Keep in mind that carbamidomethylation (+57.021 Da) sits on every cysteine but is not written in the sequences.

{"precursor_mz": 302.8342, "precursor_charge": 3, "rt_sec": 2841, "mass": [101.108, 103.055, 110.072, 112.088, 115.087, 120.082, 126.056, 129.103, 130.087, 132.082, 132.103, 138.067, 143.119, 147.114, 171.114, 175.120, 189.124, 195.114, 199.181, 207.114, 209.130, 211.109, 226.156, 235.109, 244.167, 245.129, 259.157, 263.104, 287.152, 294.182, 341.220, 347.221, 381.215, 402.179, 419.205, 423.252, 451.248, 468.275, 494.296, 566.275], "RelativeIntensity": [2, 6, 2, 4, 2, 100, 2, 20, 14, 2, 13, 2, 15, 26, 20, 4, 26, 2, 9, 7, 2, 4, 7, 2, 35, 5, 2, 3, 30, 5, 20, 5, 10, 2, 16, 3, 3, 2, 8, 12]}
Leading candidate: FRFDPPK (98%)
PTMs: none; Molecular formula: C44H63N11O10; Explained intensity: 70%; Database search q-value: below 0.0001; Protein: Cytochrome b-c1 complex catalytic subunit, mitochondrial (CYT1, A0A1D8PHA3); Measured neutral mass: 905.481 Da
Fragment annotation:
101.108  imm K
112.088  imm R-NH3
120.082  imm F
129.103  y1-H2O+
130.087  y1-NH3+
147.114  y1+
171.114  y3++
195.114  int PP
226.156  y2-H2O+
235.109  int FD-CO
244.167  y2+
263.104  int FD
287.152  b2-NH3+
341.220  y3+
419.205  int RFD
423.252  a3+
451.248  b3+
566.275  b4+

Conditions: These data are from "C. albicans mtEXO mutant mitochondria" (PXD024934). The sample under study is from Candida albicans. Sample details: material: isolated mitochondria; extract: FASP trypsin digest. Protein digestion was performed with trypsin. Acquisition: HCD on LTQ Orbitrap Elite.